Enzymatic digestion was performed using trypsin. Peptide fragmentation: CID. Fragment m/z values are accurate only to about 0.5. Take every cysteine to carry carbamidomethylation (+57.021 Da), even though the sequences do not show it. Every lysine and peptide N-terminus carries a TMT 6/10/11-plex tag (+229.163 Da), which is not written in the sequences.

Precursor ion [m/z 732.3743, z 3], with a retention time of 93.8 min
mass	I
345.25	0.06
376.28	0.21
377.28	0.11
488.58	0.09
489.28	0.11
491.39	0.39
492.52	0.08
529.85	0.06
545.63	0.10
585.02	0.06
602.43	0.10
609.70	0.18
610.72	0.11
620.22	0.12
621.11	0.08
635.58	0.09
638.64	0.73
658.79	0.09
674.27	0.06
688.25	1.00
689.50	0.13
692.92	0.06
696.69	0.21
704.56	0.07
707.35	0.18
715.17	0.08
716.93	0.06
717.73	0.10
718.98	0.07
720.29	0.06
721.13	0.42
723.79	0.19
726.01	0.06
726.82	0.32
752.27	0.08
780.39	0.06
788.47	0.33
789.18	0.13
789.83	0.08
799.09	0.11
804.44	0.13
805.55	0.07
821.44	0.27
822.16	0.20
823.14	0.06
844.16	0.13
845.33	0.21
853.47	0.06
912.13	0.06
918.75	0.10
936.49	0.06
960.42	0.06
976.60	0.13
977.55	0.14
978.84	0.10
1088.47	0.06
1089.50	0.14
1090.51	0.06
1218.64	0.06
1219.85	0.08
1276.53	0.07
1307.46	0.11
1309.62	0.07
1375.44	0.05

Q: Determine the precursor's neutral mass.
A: Evaluating 3 × (m/z − 1.00728) gives 2194.101 Da.

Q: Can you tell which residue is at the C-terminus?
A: Lysine, i.e. K.

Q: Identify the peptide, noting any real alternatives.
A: WSDQVMLEGVNSEDK, firm, 99%

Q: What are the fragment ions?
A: 376.28 y1 | 489.28 y7(2+) | 491.39 y2 | 492.52 y2 13C | 545.63 b7(2+) | 602.43 y3-18 | 609.70 b8(2+) | 620.22 y3 | 638.64 b9(2+) | 688.25 b10(2+) | 707.35 y4 | 788.47 b12(2+) | 804.44 y5-17 | 805.55 y5-17 13C | 821.44 y5 | 844.16 b13-18(2+) | 845.33 b5 | 976.60 b6 | 977.55 y7 | 1088.47 y8-18 | 1089.50 b7 | 1090.51 b7 13C | 1218.64 b8

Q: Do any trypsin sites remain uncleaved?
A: No site was missed.

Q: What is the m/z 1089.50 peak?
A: Ion: b7. m/z: 1089.50. Corresponds to the first 7 residues (WSDQVML), charge 1+.